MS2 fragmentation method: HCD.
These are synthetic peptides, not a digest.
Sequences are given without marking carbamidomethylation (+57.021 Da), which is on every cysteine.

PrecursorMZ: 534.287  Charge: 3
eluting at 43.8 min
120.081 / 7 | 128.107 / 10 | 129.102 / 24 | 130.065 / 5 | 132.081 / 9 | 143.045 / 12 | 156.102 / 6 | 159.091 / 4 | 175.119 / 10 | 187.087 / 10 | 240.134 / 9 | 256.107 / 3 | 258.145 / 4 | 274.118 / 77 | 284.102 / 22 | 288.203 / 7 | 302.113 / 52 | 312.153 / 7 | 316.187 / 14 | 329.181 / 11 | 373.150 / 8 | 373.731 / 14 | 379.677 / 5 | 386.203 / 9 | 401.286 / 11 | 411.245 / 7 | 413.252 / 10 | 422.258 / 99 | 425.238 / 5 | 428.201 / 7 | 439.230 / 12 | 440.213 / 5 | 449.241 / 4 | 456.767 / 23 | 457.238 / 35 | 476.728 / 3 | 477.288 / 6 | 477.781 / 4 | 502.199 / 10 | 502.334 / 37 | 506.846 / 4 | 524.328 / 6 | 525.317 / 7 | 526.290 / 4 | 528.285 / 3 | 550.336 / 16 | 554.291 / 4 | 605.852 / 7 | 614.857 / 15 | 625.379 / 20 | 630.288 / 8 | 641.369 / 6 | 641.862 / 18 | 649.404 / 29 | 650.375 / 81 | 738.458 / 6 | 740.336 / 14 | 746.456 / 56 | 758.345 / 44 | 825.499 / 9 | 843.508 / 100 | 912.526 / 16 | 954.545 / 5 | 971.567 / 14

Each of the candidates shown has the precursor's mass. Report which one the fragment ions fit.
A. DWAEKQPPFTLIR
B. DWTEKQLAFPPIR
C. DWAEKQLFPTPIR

The answer is DWAEKQPPFTLIR, option A.

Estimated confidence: high, 99%
Fragment matches: {"120.08": "immonium F", "159.09": "immonium W", "175.12": "y1", "240.13": "internal EK-H2O", "258.15": "internal EK", "274.12": "a2", "284.10": "b2-H2O", "288.20": "y2", "302.11": "b2", "329.18": "internal AEK", "373.15": "b3", "373.73": "y6^2", "379.68": "b6^2", "386.20": "internal EKQ", "401.29": "y3", "413.25": "y7-H2O^2", "422.26": "y7^2", "428.20": "b7^2", "457.24": "internal AEKQ", "476.73": "b8^2", "502.33": "y4", "528.29": "p-H2O^3", "550.34": "y9^2", "605.85": "y10-H2O^2", "614.86": "y10^2", "630.29": "b5", "641.37": "y11-H2O^2", "641.86": "y11-NH3^2", "649.40": "y5", "650.38": "y11^2", "740.34": "b6-H2O", "746.46": "y6", "758.35": "b6", "825.50": "y7-H2O", "843.51": "y7", "954.55": "y8-NH3", "971.57": "y8"}